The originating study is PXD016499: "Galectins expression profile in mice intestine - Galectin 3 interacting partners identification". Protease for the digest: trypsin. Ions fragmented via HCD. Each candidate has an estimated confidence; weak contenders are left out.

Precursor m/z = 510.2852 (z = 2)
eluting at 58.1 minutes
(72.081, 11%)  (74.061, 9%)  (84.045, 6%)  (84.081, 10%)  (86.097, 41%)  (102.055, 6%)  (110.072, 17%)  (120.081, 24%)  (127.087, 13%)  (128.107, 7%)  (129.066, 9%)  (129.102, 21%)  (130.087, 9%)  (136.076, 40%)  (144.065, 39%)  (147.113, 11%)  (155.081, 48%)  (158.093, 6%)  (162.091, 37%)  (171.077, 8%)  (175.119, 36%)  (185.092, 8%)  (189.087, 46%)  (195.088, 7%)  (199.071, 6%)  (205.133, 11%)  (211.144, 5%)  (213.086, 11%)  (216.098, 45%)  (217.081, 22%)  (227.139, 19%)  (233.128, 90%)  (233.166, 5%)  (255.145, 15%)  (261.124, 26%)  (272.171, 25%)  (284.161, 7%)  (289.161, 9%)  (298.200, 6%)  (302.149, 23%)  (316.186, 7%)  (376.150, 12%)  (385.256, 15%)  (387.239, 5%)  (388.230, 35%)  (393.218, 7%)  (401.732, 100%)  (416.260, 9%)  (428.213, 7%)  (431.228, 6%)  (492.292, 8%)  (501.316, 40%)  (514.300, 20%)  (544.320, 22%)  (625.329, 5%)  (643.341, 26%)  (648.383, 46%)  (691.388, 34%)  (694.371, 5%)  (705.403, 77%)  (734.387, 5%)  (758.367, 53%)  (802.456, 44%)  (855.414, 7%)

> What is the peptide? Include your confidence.
- TNIFQIQR (confidence 99%)

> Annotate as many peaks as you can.
175.119  y1
416.260  y3
544.320  y4
691.388  y5
216.098  b2
158.093  y1-17
199.071  b2-17
74.061  a1
84.045  immonium Q-17
86.097  immonium L/I
120.081  immonium F
Probably co-isolated: DTPGFIVNR, charge 2, m/z 509.77; its peaks: b2 217.081, y2 289.161, y3 388.230, y4 501.316, y5 648.383, y6 705.403, y7 802.456